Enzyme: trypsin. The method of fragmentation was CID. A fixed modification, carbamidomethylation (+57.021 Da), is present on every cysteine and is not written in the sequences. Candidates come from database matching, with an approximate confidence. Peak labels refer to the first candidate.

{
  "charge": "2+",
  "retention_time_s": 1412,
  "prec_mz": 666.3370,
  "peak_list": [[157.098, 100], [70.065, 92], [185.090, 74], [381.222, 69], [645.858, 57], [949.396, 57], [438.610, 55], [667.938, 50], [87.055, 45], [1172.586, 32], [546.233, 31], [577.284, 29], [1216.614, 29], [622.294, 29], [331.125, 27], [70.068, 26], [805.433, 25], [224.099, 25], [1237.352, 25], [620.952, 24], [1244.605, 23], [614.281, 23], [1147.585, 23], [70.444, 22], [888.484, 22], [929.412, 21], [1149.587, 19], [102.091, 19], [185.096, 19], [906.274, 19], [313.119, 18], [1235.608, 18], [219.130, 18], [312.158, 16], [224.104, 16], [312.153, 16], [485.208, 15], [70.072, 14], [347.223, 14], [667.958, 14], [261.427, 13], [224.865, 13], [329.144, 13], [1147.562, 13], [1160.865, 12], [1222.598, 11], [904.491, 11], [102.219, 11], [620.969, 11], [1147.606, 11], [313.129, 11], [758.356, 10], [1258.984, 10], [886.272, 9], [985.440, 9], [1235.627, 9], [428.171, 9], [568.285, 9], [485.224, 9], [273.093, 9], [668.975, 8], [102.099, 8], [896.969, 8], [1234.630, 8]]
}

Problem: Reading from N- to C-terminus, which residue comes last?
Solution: Lysine, symbol K.

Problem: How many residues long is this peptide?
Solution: 13 amino acid residues.

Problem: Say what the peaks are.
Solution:
| m/z | ion |
|---|---|
| 347.223 | y3 |
| 805.433 | y7 |
| 904.491 | y8 |
| 1147.585 | y11 |
| 1234.630 | y12 |
| 185.090 | b2 |
| 428.171 | b5 |
| 614.281 | b7 |
| 985.440 | b10 |
| 1216.614 | y12-H2O |
| 224.104 | b3-H2O |
| 157.098 | a2 |
| 331.125 | int. SGGE |
| 70.065 | Imm-P |
| 1235.627 | y12 13C |

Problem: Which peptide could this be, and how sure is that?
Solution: PSGGEVSEELSLK
How sure: almost certain, 98%